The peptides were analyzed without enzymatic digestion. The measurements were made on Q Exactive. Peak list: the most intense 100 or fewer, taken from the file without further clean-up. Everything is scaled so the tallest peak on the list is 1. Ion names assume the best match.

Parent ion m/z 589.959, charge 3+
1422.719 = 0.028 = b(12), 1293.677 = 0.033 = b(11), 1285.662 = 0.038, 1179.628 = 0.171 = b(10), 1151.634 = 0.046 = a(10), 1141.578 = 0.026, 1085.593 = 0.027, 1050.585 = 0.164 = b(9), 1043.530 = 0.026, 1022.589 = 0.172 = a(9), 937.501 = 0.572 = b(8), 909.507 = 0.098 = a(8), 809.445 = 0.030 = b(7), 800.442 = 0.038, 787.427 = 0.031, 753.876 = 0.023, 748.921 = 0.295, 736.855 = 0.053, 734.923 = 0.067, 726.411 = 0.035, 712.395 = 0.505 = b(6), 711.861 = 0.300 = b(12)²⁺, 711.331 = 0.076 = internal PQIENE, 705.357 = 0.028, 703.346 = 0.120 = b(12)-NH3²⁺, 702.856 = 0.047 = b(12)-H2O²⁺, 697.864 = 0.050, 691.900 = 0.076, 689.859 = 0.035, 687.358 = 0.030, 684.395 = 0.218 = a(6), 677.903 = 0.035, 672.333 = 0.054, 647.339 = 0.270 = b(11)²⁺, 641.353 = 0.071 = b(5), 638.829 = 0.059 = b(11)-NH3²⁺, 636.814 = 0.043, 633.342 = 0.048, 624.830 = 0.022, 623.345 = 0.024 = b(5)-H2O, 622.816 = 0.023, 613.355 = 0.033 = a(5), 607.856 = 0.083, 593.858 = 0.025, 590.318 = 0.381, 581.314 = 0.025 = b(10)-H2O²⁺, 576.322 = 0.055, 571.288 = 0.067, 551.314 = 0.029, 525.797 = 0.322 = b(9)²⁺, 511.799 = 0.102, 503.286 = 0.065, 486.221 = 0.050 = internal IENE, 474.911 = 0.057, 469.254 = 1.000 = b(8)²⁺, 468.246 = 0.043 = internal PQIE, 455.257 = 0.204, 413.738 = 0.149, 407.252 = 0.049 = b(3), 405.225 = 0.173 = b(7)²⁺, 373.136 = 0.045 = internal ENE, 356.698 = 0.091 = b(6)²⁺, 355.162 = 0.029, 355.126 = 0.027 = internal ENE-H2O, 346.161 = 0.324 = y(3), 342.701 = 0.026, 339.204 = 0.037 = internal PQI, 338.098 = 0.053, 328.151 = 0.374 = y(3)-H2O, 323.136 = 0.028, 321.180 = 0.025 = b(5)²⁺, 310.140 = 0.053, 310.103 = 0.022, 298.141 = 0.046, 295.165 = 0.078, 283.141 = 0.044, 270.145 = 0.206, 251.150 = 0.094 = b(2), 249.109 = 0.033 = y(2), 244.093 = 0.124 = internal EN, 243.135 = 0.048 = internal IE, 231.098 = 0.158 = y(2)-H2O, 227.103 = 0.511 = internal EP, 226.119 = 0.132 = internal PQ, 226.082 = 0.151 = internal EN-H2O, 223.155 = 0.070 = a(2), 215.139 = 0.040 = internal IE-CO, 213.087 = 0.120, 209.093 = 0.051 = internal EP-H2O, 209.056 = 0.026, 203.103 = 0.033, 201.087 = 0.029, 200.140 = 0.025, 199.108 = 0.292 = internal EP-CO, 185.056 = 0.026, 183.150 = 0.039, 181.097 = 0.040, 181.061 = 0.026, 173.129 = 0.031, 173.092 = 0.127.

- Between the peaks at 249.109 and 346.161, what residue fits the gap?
  With a residue mass of 97.053, proline (P) matches the gap of 97.052.

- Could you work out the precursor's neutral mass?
  The calculation (m/z − 1.00728) × 3 returns 1766.855 Da.

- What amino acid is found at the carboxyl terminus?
  Threonine, written T.

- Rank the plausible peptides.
  1. HLRFSAPQIENEPET [0.99]

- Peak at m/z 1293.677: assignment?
  The signal at m/z 1293.677 is annotated b(11): the first 11 residues (HLRFSAPQIEN), charge 1+.

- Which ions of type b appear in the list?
  b2, b3, b5, b6, b7, b8, b9, b10, b11 and b12.

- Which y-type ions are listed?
  y2 and y3.

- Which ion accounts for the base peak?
  The peak at m/z 469.254 is the ion b(8)²⁺, which here means the first 8 residues (HLRFSAPQ), charge 2+.